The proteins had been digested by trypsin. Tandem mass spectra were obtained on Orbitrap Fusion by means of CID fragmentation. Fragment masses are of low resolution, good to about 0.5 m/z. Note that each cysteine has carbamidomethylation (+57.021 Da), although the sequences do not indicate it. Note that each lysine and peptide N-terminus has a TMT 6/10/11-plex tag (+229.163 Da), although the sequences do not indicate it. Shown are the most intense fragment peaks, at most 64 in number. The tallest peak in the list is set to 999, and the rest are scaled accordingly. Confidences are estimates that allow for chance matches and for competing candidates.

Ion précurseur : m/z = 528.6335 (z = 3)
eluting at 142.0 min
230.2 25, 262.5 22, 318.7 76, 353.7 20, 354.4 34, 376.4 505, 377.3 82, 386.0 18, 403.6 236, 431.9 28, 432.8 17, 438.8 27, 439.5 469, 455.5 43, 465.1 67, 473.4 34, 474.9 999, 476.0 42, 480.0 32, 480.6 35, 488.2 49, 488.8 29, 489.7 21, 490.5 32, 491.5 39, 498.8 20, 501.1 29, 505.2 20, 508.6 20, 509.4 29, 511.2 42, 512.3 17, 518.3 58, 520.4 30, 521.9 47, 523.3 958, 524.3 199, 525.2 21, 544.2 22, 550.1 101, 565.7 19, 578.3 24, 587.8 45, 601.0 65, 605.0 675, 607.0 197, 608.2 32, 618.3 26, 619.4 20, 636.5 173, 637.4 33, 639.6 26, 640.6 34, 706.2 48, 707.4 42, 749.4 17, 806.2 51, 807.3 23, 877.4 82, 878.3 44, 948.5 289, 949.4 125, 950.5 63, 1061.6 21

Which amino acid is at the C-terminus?
Lysine, written K.

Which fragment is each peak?
376.4 y1 +K
523.3 y2 +F
636.5 y3 +L
618.3 b3 +AWM
749.4 b4 +M
806.2 b5 +G
403.6 b5^2+
877.4 b6 +A
439.5 b6^2+
948.5 b7 +A
474.9 b7^2+
1061.6 b8 +L
605.0 b9^2+ +F
377.3 y1 13C
524.3 y2 13C
637.4 y3 13C
807.3 b5 13C
878.3 b6 13C
949.4 b7 13C

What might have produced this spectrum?
1. AWMMGAALFK	0.99

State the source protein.
COP9 signalosome complex subunit 8 (PAPYR_8876, A0ABQ8UD86), residues 82 to 91.

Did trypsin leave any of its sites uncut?
None were missed.

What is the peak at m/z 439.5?
That's b6^2+ at m/z 439.5, in other words the first 6 residues (AWMMGA), charge 2+.

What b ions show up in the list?
b3, b4, b5, b6, b7, b8 and b9.